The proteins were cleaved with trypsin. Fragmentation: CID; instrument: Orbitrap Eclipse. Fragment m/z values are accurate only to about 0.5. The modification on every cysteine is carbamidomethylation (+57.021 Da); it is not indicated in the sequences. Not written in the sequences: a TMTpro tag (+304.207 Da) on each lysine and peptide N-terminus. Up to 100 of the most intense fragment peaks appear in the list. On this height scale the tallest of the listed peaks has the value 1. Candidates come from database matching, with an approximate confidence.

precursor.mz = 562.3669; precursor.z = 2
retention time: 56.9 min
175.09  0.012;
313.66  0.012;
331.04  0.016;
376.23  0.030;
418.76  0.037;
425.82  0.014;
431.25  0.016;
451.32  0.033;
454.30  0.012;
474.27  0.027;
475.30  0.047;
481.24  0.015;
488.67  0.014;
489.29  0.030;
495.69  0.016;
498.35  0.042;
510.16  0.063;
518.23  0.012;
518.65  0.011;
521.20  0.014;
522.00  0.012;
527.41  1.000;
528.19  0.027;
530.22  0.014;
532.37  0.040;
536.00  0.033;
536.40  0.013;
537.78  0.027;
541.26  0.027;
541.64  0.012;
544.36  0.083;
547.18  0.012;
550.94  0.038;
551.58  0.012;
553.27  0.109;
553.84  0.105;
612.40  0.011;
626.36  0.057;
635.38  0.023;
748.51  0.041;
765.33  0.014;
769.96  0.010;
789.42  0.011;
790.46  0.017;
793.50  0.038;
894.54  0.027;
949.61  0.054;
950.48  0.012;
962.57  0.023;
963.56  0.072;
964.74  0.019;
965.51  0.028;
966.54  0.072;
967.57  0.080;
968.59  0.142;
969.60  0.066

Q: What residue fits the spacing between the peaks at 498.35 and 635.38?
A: The gap equals 137.03 and corresponds to histidine (H), which has a residue mass of 137.06.

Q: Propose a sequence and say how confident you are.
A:
1. ALHPLLR [good]

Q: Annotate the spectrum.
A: y4 at 498.35, y5 at 635.38, y6 at 748.51, b1 at 376.23, b2 at 489.29, b3 at 626.36, b6 at 949.61, precursor-H2O++ at 553.27, b6 iso1 at 950.48

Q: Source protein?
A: ATP-dependent helicase DinG (KY5_5930, A0A291QHB8), residues 91 to 97 (not unique: other genes encoding it, 1).

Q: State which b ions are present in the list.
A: b1, b2, b3 and b6.

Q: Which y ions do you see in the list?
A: y4, y5 and y6.

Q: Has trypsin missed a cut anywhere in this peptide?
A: Zero missed sites.